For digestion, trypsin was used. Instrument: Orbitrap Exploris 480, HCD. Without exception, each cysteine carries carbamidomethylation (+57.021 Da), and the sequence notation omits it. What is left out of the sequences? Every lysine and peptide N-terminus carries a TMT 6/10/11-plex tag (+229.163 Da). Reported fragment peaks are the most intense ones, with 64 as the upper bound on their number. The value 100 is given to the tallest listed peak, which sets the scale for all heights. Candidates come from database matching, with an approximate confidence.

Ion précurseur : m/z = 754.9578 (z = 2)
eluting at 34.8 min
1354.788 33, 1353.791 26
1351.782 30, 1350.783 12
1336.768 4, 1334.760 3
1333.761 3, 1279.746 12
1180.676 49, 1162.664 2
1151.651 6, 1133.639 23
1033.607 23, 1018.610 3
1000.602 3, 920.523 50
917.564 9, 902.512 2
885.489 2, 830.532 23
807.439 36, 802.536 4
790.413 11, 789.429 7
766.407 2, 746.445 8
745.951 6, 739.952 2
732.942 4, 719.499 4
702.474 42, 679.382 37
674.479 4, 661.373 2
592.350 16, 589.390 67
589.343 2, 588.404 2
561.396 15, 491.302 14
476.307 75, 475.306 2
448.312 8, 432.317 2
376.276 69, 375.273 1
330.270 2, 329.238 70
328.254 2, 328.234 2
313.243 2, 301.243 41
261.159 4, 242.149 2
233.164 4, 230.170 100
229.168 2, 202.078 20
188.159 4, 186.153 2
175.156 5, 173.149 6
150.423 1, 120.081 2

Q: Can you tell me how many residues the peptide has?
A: Residues: 9.

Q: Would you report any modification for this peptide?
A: The answer is no.

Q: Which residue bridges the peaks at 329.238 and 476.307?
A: The gap amounts to 147.069; the matching residue is phenylalanine (F) at residue mass 147.068.

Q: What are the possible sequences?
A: VFIIQSTDK
Match probability: 0.99

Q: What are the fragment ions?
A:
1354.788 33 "unknown", 1353.791 26 "unknown"
1351.782 30 "unknown", 1350.783 12 "unknown"
1336.768 4 "unknown", 1334.760 3 "unknown"
1333.761 3 "unknown", 1279.746 12 "unknown"
1180.676 49 "y8", 1162.664 2 "y8-H2O"
1151.651 6 "unknown", 1133.639 23 "b8"
1033.607 23 "y7", 1018.610 3 "b7"
1000.602 3 "b7-H2O", 920.523 50 "y6"
917.564 9 "b6", 902.512 2 "y6-H2O"
885.489 2 "unknown", 830.532 23 "b5"
807.439 36 "y5", 802.536 4 "a5"
790.413 11 "y5-NH3", 789.429 7 "y5-H2O"
766.407 2 "unknown", 746.445 8 "precursor-NH3^2"
745.951 6 "precursor-H2O^2", 739.952 2 "unknown"
732.942 4 "unknown", 719.499 4 "unknown"
702.474 42 "b4", 679.382 37 "y4"
674.479 4 "a4", 661.373 2 "y4-H2O"
592.350 16 "y3", 589.390 67 "b3"
589.343 2 "unknown", 588.404 2 "unknown"
561.396 15 "a3", 491.302 14 "y2"
476.307 75 "b2", 475.306 2 "unknown"
448.312 8 "a2", 432.317 2 "unknown"
376.276 69 "y1", 375.273 1 "unknown"
330.270 2 "unknown", 329.238 70 "b1"
328.254 2 "unknown", 328.234 2 "unknown"
313.243 2 "unknown", 301.243 41 "a1"
261.159 4 "internal FI", 242.149 2 "internal IQ"
233.164 4 "internal FI-CO", 230.170 100 "tag ion"
229.168 2 "unknown", 202.078 20 "unknown"
188.159 4 "unknown", 186.153 2 "unknown"
175.156 5 "unknown", 173.149 6 "unknown"
150.423 1 "unknown", 120.081 2 "imm. F"

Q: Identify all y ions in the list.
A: y1, y2, y3, y4, y5, y6, y7 and y8.